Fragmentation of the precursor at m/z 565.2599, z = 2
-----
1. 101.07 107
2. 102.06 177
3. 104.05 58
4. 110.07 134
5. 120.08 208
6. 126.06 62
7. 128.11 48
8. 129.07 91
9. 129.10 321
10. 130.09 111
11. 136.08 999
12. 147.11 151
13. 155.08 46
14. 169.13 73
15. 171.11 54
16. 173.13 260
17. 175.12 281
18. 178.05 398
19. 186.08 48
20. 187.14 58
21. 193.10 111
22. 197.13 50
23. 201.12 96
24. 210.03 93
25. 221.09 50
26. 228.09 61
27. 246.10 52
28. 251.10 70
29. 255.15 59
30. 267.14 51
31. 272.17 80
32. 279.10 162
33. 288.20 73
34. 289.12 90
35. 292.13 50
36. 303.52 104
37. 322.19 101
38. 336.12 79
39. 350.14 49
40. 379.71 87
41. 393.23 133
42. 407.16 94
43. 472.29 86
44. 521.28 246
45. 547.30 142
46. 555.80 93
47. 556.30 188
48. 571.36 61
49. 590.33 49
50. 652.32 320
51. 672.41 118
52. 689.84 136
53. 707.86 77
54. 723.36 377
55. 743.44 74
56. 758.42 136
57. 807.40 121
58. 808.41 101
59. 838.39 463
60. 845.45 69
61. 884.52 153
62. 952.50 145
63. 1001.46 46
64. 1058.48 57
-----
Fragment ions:
  175.12 y1 +R
  322.19 y2 +F
  393.23 y3 +A
  521.28 y4 +Q
  652.32 y5 +M
  723.36 y6 +A
  838.39 y7 +D
  1001.46 y8 +Y
  1058.48 y9 +G
  129.07 b2 +AG
  292.13 b3 +Y
  407.16 b4 +D
  101.07 a2
  193.10 internal GY-CO
  221.09 internal GY
  251.10 internal YD-CO
  279.10 internal YD
  336.12 internal GYD
  350.14 internal YDA
  104.05 imm M
  120.08 imm F
  136.08 imm Y
Proposed sequence: AGYDAMQAFR (secure)
Theoretical neutral mass: 1128.5022 Da
Intensity explained: 47%
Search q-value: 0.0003
From protein: Extracellular solute-binding protein (KB449_06045, A0ABT6TDU5)
Order taken from the database: none

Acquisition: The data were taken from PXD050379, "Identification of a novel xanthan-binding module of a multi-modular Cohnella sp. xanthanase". The sample was prepared from Cohnella sp. Conditions of this sample: strain: 56 VKM B-36720; genome: JAZDQE000000000; material: culture supernatant (secretome); extract: in-gel tryptic digest. Enzymatic digestion was performed using trypsin. Acquisition details: instrument Q Exactive HF, fragmentation HCD.